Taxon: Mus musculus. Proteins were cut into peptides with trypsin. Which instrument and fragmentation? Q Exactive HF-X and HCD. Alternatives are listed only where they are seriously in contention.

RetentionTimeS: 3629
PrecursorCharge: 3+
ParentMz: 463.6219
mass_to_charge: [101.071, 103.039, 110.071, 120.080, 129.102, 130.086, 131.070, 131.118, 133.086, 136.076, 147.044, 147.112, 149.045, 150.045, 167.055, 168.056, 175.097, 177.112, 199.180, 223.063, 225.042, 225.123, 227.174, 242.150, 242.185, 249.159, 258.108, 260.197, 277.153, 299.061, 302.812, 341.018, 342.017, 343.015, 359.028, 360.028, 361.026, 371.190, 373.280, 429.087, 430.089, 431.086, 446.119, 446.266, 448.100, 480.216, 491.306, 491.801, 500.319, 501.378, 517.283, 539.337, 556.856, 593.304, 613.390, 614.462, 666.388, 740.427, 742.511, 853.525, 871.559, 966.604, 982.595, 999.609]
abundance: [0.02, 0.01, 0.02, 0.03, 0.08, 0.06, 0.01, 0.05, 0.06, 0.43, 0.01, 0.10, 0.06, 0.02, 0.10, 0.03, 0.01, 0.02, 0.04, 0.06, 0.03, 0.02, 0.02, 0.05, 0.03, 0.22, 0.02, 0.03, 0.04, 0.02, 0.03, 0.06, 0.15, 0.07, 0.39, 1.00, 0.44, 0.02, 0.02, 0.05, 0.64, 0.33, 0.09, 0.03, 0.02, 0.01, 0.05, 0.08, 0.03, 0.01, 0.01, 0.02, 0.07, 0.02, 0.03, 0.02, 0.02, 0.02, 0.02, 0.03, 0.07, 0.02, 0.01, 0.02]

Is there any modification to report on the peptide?
No modification to report.

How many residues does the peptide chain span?
Number of residues: 11.

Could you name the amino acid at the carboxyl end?
Lysine (K).

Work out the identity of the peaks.
136.076,imm(Y)
249.159,a2+
147.112,y1+
129.102,y1-H2O+
491.801,y8-NH3++
556.856,y9++
871.559,y7+
130.086,y1-NH3+
491.306,y8-H2O++
277.153,b2+
500.319,y8++
260.197,y2+
613.390,y10++
242.185,y2-H2O+
742.511,y6+
999.609,y8+
614.462,y5+
373.280,y3+
101.071,imm(Q)
371.190,internal LQE
982.595,y8-NH3+
501.378,y4+

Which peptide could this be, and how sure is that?
* YLLQEQLKIIK (confidence 99%)

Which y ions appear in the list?
y1, y2, y3, y4, y5, y6, y7, y8, y9 and y10.